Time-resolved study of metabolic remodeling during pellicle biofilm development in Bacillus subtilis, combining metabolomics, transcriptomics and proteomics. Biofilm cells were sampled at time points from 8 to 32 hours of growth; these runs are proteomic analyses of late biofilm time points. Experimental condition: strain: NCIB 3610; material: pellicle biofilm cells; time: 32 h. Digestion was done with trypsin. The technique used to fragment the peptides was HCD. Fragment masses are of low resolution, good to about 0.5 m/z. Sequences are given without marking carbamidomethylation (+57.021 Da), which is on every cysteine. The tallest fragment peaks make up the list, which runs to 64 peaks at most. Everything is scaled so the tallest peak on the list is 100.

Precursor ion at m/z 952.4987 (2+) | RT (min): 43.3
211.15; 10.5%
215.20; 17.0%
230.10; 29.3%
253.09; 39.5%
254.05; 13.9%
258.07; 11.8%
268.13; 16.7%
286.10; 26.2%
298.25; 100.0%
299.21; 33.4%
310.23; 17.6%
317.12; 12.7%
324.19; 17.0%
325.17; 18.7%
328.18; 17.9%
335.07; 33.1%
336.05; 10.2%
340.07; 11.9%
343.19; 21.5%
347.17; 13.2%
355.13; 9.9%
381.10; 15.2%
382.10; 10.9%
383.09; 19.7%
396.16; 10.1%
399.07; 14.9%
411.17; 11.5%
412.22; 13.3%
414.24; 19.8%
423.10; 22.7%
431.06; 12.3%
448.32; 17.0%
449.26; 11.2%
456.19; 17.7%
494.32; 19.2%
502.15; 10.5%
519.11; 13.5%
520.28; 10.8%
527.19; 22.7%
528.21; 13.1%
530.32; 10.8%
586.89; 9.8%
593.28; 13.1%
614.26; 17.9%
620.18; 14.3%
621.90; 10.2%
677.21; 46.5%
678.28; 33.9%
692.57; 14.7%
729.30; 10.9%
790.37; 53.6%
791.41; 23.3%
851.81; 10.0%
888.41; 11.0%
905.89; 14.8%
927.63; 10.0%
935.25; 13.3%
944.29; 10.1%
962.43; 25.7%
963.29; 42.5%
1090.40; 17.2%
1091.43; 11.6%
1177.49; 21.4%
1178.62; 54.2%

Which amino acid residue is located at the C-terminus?
Residue: arginine (R).

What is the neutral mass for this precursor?
1902.983 Da [(m/z − 1.00728) × 2].

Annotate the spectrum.
335.07	y2+ +CR
448.32	y3+ +I
519.11	y4+ +A
620.18	y5+ +T
677.21	y6+ +G
790.37	y7+ +I
962.43	y9+ +GD
1090.40	y10+ +Q
1177.49	y11+ +S
298.25	b3+ +IAL
411.17	b4+ +I
317.12	y2-H2O+
502.15	y4-NH3+
888.41	y8-NH3+
494.32	b5-H2O+
791.41	y7+ iso1
1091.43	y10+ iso1

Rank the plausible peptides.
IALITGASSQGDIGTAICR (confident)

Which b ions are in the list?
b3 and b4.

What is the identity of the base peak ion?
For m/z 298.25, the assignment is b3+: the first 3 residues (IAL), charge 1+.

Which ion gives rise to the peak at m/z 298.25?
m/z 298.25, ion b3+, the first 3 residues (IAL), charge 1+.

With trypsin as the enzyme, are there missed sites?
Zero missed sites.